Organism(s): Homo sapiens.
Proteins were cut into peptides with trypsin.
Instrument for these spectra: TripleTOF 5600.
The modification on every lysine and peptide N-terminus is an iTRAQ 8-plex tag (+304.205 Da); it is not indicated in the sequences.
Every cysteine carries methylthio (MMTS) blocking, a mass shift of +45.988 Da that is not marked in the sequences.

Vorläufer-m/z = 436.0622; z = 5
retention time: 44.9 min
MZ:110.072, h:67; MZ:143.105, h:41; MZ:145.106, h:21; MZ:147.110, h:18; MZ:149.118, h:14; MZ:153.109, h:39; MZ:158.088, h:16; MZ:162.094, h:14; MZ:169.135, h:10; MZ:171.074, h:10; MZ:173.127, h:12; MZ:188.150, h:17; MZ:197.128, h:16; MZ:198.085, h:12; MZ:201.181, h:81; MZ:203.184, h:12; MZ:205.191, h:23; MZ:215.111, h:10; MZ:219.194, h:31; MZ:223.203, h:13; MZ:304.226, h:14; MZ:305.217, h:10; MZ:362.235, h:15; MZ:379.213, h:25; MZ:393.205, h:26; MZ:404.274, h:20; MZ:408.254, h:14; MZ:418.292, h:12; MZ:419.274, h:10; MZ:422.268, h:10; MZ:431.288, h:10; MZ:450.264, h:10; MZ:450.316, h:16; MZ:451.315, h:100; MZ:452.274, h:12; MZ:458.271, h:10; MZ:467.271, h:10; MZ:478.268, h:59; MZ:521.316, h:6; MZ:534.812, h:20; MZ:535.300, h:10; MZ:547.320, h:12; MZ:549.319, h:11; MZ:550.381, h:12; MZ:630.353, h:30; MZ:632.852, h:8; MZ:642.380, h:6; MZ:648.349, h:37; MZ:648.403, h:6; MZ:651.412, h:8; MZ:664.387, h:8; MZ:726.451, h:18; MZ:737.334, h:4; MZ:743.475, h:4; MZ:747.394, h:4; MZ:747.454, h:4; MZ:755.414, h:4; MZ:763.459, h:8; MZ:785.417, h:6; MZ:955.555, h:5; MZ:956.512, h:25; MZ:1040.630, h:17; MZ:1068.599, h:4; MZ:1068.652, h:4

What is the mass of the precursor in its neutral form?
Using (m/z − 1.00728) × 5, the mass is 2175.275 Da.

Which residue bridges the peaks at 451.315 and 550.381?
They sit 99.066 apart, and that matches valine (V) (residue mass 99.068).

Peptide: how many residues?
Number of residues: 15.

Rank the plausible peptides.
1. GGQTHLGLPVFNTVK (confidence 99%)

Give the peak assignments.
110.072 (H immonium), 362.235 (b1), 451.315 (y1), 478.268 (b7++), 534.812 (b8++), 547.320 (b3), 550.381 (y2), 630.353 (b4-H2O), 648.349 (b4), 747.454 (y4-H2O), 785.417 (b5), 1068.599 (b8)

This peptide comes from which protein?
Succinate--CoA ligase [ADP/GDP-forming] subunit alpha, mitochondrial (SUCLG1, P53597), residues 91 to 105.

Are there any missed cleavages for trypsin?
Missed cleavages: none.